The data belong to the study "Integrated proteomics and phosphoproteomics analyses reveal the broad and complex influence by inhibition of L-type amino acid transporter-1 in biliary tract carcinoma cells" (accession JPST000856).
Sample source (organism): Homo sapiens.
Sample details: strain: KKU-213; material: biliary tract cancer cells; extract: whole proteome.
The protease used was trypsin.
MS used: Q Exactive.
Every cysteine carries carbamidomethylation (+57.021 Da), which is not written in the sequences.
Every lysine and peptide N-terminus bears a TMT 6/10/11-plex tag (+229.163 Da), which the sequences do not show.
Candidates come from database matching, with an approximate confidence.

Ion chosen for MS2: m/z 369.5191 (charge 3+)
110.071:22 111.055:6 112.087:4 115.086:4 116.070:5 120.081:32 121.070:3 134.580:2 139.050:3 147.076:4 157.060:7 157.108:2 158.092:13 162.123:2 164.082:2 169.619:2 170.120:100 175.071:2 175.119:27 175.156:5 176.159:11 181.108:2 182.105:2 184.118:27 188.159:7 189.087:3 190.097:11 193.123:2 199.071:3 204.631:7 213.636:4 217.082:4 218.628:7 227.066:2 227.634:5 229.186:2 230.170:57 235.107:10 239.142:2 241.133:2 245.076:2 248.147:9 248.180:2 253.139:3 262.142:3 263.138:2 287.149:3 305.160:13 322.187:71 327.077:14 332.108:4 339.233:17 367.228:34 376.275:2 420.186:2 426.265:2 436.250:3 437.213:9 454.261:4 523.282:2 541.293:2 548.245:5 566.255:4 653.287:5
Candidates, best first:
1. HSSEDFR (0.99)
Modifications: only the fixed ones | Molecular formula: C44[13C]4H72N13[15N]O16 | Theoretical neutral mass: 1105.5355 Da | Mass error: -0.1 ppm | From protein: RNA-binding protein 12B (RBM12B, Q8IXT5) | Position in protein: 560-566 | Taxon: Homo sapiens | Precursor neutral mass: 1105.535 Da | Order taken from the database: none
Ions assigned: 110.07 = imm H, 112.09 = imm R-NH3, 120.08 = imm F, 147.08 = SS-CO internal, 157.06 = SS-H2O internal, 157.11 = y1-H2O, 158.09 = y1-NH3, 175.07 = SS internal, 175.12 = y1, 184.12 = b1^2+, 189.09 = SE-CO internal, 199.07 = SE-H2O internal, 217.08 = SE internal, 218.63 = b2-H2O^2+, 227.07 = ED-H2O internal, 227.63 = b2^2+, 230.17 = cleaved tag, 245.08 = ED internal, 262.14 = b3-H2O^2+, 305.16 = y2-NH3, 322.19 = y2, 332.11 = SED internal, 339.23 = a1, 367.23 = b1, 420.19 = y3-NH3, 426.27 = a2, 436.25 = b2-H2O, 437.21 = y3, 454.26 = b2, 523.28 = b3-H2O, 541.29 = b3, 548.25 = y4-H2O, 566.26 = y4, 653.29 = y5